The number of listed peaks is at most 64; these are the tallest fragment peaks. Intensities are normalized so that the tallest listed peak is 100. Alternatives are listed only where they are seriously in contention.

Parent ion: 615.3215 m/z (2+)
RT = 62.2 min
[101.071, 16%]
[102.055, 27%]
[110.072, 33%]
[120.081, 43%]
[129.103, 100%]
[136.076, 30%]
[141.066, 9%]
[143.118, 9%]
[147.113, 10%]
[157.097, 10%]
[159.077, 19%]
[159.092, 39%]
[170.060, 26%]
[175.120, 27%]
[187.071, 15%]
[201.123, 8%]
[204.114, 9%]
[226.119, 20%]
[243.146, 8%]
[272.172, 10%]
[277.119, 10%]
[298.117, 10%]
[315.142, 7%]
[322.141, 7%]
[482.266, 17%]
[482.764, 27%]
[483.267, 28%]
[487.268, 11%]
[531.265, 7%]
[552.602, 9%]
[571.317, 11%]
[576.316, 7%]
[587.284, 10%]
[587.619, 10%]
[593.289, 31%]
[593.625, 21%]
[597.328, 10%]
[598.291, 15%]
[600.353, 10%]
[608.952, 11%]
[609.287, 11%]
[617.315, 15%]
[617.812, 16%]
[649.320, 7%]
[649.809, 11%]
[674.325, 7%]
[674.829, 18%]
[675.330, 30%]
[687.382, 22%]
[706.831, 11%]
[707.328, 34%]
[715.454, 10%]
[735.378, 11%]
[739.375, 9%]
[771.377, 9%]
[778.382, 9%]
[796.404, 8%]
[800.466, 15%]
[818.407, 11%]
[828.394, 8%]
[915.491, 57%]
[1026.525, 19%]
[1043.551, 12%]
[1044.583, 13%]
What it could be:
  WQDLSLSQPR, 0.99
Molecular formula: C54H84N16O17 | Calculated mass: 1228.6200 Da | Share of listed intensity explained: 23% | Bond coverage: 8 of 9 | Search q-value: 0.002 | Order not shown by the fragments: S7-Q8
Annotated peaks:
m/z 101.071: immonium Q
m/z 159.092: immonium W
m/z 175.120: y1
m/z 272.172: y2
m/z 298.117: b2-NH3
m/z 315.142: b2
m/z 487.268: y4
m/z 600.353: y5
m/z 687.382: y6
m/z 800.466: y7
m/z 915.491: y8
m/z 1026.525: y9-NH3
m/z 1043.551: y9

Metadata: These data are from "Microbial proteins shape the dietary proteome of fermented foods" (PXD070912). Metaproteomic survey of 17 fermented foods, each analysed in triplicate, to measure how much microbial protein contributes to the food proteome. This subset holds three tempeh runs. Recorded for this sample: material: tempeh; extract: SDS lysate, S-Trap tryptic peptides. The protein sample was treated with trypsin for digestion. The instrument was Orbitrap Exploris 480, and the fragmentation method was HCD.